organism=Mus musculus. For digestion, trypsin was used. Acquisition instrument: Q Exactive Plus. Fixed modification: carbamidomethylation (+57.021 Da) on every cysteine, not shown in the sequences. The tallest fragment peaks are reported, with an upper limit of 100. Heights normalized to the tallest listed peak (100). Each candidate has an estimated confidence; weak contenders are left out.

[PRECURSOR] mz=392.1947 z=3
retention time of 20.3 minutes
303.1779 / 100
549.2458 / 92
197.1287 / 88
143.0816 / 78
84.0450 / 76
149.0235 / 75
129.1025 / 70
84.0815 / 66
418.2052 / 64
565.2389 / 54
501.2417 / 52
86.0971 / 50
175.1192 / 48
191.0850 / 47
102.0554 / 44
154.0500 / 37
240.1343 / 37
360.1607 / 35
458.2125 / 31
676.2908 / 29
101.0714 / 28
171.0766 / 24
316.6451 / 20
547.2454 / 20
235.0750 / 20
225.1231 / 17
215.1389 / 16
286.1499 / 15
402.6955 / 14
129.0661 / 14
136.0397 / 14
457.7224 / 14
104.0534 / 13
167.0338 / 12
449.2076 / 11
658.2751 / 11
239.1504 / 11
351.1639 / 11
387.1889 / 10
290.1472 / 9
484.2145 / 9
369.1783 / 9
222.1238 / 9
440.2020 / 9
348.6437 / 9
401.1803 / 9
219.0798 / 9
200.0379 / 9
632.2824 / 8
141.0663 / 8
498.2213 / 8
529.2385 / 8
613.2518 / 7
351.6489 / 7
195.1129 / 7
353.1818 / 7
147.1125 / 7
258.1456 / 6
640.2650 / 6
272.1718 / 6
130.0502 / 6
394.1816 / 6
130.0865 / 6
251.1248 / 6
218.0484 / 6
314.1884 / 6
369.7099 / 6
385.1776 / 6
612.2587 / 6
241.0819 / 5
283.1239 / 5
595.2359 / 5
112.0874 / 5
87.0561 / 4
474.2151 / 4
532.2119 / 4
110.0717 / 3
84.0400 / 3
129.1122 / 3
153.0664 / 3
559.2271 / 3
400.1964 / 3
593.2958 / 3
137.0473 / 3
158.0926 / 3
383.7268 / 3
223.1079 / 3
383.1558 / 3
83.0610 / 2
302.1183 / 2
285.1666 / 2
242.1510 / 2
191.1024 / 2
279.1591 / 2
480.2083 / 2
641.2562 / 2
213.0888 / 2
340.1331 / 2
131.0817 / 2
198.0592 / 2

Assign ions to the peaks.
175.1192: y1
303.1779: y2
418.2052: y3
547.2454: y4
676.2908: y5
402.6955: y6²⁺
158.0926: y1-NH3
285.1666: y2-H2O
286.1499: y2-NH3
400.1964: y3-H2O
401.1803: y3-NH3
529.2385: y4-H2O
658.2751: y5-H2O
394.1816: y6-NH3²⁺
457.7224: y7-H2O²⁺
458.2125: y7-NH3²⁺
225.1231: b2-H2O
353.1818: b3-H2O
102.0554: a1
215.1389: a2
369.1783: internal KEE-H2O
387.1889: internal KEE
84.0450: immonium E-H2O
84.0815: immonium K-NH3
86.0971: immonium L/I
101.0714: immonium Q
112.0874: immonium R-NH3
129.1122: immonium R

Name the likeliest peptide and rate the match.
ELQKEEDQR [99%]

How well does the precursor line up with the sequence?
Using the theoretical m/z of 392.1948, one obtains an error of -0.3 ppm.

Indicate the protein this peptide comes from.
Cdc42-interacting protein 4 (Trip10, Q8CJ53), residues 413 to 421.

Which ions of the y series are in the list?
y1, y2, y3, y4, y5 and y6.

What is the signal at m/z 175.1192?
The peak at m/z 175.1192 is the ion y1, which here means the last residue (R), charge 1+.